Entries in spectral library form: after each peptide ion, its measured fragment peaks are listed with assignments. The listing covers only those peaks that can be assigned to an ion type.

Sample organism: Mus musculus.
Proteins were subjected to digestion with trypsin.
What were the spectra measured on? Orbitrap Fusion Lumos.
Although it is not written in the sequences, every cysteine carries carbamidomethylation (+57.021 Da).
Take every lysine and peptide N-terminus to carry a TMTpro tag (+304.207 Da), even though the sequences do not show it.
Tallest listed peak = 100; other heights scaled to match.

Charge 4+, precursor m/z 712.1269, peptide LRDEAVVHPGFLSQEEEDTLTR
  110.072;100% = Imm-H
  612.857;49% = b8²⁺
  544.328;49% = b7²⁺
  1087.650;33% = b7
  460.267;26% = b10³⁺
  1207.548;24% = y10
  155.082;24% = PG internal
  490.302;22% = y4
  494.793;20% = b6²⁺
  1059.657;18% = a7
  302.151;16% = PGF internal
  120.081;14% = Imm-F
  992.454;14% = y8
  863.415;13% = y7
  988.582;13% = b6
  175.120;11% = y1
  734.375;11% = y6
  408.908;10% = b8³⁺
  305.216;10% = intact tag
  509.622;8% = b11³⁺ iso1
  1103.491;8% = y9-NH3
  102.055;8% = Imm-E
  1120.507;8% = y9
  960.591;7% = a6
  509.289;7% = b11³⁺
  1224.704;6% = b8
  418.301;6% = b1
  689.896;6% = b10²⁺
ID confidence: 99%

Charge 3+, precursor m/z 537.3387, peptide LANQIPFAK
  418.300;100% = b1
  731.440;80% = b4
  489.338;72% = b2
  603.381;64% = b3
  766.481;61% = y4
  522.359;54% = y2
  451.323;40% = y1
  669.428;39% = y3
  217.135;33% = PF-CO internal
  703.448;27% = a4
  120.081;24% = Imm-F
  305.216;23% = intact tag
  101.071;23% = Imm-Q
  390.306;16% = a1
  186.088;16% = AN internal
  245.129;9% = PF internal
  575.389;6% = a3
  844.528;5% = b5
  383.747;5% = y4²⁺
  158.094;4% = AN-CO internal
  316.169;4% = PFA internal
ID confidence: 99%

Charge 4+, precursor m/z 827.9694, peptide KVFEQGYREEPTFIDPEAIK
  451.322;100% = y1
  861.541;64% = y5
  635.444;54% = y3
  564.406;48% = y2
  816.781;38% = b15³⁺
  227.104;30% = EP internal
  1110.609;28% = b13²⁺
  120.081;26% = Imm-F
  298.141;25% = PEA internal
  199.109;20% = PT internal
  764.491;20% = y4
  1037.072;14% = b12²⁺
  938.014;13% = b10²⁺
  740.736;13% = b13³⁺
  305.215;13% = intact tag
  691.716;12% = b12³⁺
  342.130;11% = DPE internal
  976.570;10% = y6
  431.273;8% = y5²⁺
  369.266;8% = b1²⁺
  929.499;7% = b10-NH3²⁺
  746.476;7% = y4-H2O
  1028.566;7% = b12-NH3²⁺
  737.514;7% = b1
  102.055;6% = Imm-E
  413.168;6% = DPEA internal
  418.797;6% = b2²⁺
  136.076;6% = Imm-Y
ID confidence: 99%

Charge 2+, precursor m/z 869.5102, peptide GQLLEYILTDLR
  288.204;100% = y2
  175.120;23% = y1
  845.509;22% = b5
  1008.577;19% = b6
  603.388;14% = b3
  490.295;14% = b2
  716.468;12% = b4
  893.515;12% = y7
  136.076;10% = Imm-Y
  271.179;8% = y2-NH3
  305.218;7% = intact tag
  1022.577;7% = y8
  1135.647;5% = y9
  1121.638;5% = b7
  362.236;5% = b1
  403.234;5% = y3
  1248.727;4% = y10
  575.381;4% = a3
  730.463;3% = y6
  330.168;3% = LTD internal
ID confidence: 99%

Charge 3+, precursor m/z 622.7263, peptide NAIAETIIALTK
  603.381;100% = b3
  451.323;94% = y1
  886.498;78% = b6-H2O
  552.370;76% = y2
  490.297;65% = b2
  674.422;58% = b4
  803.460;56% = b5
  904.508;53% = b6
  665.458;36% = y3
  736.498;34% = y4
  305.216;26% = intact tag
  1017.599;19% = b7
  201.089;18% = AE internal
  999.583;16% = b7-H2O
  718.484;14% = y4-H2O
  831.567;13% = y5-H2O
  102.056;13% = Imm-E
  419.258;11% = b1
  157.135;11% = AI-CO internal
  575.387;8% = a3
  185.130;6% = AI internal
ID confidence: 99%